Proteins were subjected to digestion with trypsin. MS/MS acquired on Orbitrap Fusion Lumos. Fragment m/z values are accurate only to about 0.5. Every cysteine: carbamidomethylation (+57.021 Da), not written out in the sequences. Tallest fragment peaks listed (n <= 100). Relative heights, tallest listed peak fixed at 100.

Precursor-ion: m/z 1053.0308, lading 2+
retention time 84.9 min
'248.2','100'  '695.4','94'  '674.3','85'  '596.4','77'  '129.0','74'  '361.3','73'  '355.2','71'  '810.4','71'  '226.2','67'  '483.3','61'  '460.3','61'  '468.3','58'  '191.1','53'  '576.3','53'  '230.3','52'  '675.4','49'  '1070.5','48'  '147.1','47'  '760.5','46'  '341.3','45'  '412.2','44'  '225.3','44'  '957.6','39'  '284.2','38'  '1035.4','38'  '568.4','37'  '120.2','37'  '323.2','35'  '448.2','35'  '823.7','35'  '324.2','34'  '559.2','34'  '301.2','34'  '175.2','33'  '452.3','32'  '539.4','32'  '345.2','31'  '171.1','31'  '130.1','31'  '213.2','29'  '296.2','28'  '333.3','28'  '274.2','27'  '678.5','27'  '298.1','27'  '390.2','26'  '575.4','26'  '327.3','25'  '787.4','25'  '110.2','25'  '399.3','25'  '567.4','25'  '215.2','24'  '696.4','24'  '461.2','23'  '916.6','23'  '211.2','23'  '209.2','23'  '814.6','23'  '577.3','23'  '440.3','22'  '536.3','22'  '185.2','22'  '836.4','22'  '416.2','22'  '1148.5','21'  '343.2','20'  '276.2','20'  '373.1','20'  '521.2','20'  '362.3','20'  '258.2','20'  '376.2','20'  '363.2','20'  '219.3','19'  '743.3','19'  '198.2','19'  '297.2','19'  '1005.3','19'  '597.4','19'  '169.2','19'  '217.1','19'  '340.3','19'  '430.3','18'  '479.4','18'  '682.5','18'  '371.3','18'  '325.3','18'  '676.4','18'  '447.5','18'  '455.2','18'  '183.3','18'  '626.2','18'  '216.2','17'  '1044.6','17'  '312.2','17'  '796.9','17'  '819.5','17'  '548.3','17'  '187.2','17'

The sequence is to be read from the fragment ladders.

The precursor m/z of 1053.0308 at charge 2+ translates to a neutral mass of 2104.047 Da.

Reading the y ions from the C-terminus, with water plus a proton (19.018) as the start:
y1 147.1: +128.1 = K/Q
y2 248.2: +101.1 = T
y3 361.3: +113.1 = L/I
y4 460.3: +99.0 = V
y5 575.4: +115.1 = D
y7 760.5: +185.1 = a gap (could be A + N, or G + K/Q, in either order)
y9 1035.4: +274.9 = a gap (could be C(+57.02) + D, or F + K/Q, or K/Q + M(+15.99), in either order)
y10 1148.5: +113.1 = L/I
End of the y ladder to MH+: 956.6 = residues not identified by this step

With a proton (1.007) as the starting point, the b ladder from the N-terminus reads:
b2 226.2: +225.2 = a gap (could be K/Q + P, in either order)
b3 341.3: +115.1 = D
b4 412.2: +70.9 = A
b5 483.3: +71.1 = A
b6 596.4: +113.1 = L/I
b7 695.4: +99.0 = V
b8 810.4: +115.0 = D
b9 957.6: +147.2 = F
b10 1070.5: +112.9 = L/I

Partial sequence: <gap 225.2>DAALVDFL<gap 274.9><gap 185.1>DVLT(K/Q). L is written for L/I.

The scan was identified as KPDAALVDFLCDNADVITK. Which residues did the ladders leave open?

Gap 225.2 -> KP (225.148)
Gap 274.9 -> C[+57.0215]D (275.058)
Gap 185.1 -> NA (185.080)
Peptide mass: 2104.051 Da (calculated).

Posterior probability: 0.99
Ions assigned: [(120.2, "immonium F"), (147.1, "y1"), (198.2, "a2"), (209.2, "b2-NH3"), (226.2, "b2"), (248.2, "y2"), (323.2, "b3-H2O"), (341.3, "b3"), (361.3, "y3"), (362.3, "y3 13C"), (412.2, "b4"), (455.2, "a5"), (460.3, "y4"), (461.2, "y4 13C"), (483.3, "b5"), (575.4, "y5"), (596.4, "b6"), (597.4, "b6 13C"), (678.5, "b7-NH3"), (695.4, "b7"), (696.4, "b7 13C"), (760.5, "y7"), (810.4, "b8"), (957.6, "b9"), (1035.4, "y9"), (1070.5, "b10"), (1148.5, "y10")]